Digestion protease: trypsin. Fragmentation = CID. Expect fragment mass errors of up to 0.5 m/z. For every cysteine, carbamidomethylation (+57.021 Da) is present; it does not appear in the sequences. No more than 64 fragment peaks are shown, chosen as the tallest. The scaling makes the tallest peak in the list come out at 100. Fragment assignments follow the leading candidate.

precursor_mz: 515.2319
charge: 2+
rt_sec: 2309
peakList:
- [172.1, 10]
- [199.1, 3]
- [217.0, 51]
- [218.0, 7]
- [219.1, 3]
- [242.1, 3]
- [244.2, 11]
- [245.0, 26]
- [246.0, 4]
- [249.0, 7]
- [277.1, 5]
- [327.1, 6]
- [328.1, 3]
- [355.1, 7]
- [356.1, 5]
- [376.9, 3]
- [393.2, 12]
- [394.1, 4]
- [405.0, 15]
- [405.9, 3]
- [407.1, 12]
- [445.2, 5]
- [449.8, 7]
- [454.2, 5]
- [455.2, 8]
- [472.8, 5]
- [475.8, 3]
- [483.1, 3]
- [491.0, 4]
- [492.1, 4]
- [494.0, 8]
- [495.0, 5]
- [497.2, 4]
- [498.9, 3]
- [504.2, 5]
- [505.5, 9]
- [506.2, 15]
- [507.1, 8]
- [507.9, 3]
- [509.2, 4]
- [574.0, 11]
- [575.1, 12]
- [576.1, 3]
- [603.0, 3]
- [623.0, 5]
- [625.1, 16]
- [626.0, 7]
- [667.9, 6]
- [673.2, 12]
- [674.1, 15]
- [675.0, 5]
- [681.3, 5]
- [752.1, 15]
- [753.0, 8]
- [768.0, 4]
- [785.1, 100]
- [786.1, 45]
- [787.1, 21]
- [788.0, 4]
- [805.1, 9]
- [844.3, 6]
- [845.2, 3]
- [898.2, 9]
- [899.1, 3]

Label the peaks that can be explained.
785.1: y6+, 217.0: a2+, 245.0: b2+, 625.1: y5+, 506.2: precursor-H2O++, 405.0: b3+, 393.2: y6++, 407.1: y3+, 244.2: y2+, 898.2: y7+, 494.0: y4+, 626.0: y5+ isotope, 623.0: b5+, 405.9: b3+ isotope, 899.1: y7+ isotope

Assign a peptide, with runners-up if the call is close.
MICMSYPK (99%)

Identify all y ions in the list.
y2, y3, y4, y5, y6 and y7.

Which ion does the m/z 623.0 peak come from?
Assignment for m/z 623.0: b5+, i.e. the first 5 residues (MICMS), charge 1+.